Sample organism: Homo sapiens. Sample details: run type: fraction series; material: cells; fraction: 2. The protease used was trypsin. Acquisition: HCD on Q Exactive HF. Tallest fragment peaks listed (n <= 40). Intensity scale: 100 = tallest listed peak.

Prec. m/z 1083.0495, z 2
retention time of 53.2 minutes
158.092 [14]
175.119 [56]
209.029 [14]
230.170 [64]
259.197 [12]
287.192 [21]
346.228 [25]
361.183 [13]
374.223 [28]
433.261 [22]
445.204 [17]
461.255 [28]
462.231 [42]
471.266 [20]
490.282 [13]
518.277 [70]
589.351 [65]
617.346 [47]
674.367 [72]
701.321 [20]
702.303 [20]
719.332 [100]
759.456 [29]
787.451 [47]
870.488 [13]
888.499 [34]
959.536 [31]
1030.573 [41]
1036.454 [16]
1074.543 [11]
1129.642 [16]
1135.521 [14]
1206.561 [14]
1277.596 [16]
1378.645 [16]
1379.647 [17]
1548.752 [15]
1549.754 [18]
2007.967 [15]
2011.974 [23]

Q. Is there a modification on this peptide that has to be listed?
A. Yes - a TMT 6/10/11-plex tag on the N-terminus.

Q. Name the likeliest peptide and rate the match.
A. (tmt)-GSSGVGLTAAVTTDQETGER (99%)

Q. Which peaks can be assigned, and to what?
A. [(158.092, "y1-NH3"), (175.119, "y1"), (230.170, "cleaved tag"), (259.197, "a1"), (287.192, "b1"), (346.228, "a2"), (361.183, "y3"), (374.223, "b2"), (433.261, "a3"), (445.204, "y4-NH3"), (461.255, "b3"), (462.231, "y4"), (490.282, "a4"), (518.277, "b4"), (589.351, "a5"), (617.346, "b5"), (674.367, "b6"), (701.321, "y6-H2O"), (702.303, "y6-NH3"), (719.332, "y6"), (759.456, "a7"), (787.451, "b7"), (870.488, "b8-H2O"), (888.499, "b8"), (959.536, "b9"), (1030.573, "b10"), (1036.454, "y9"), (1074.543, "precursor-NH3^2"), (1129.642, "b11"), (1135.521, "y10"), (1206.561, "y11"), (1277.596, "y12"), (1378.645, "y13"), (1379.647, "y13 M+1"), (1548.752, "y15"), (1549.754, "y15 M+1")]

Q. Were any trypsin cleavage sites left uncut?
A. Missed sites: 0.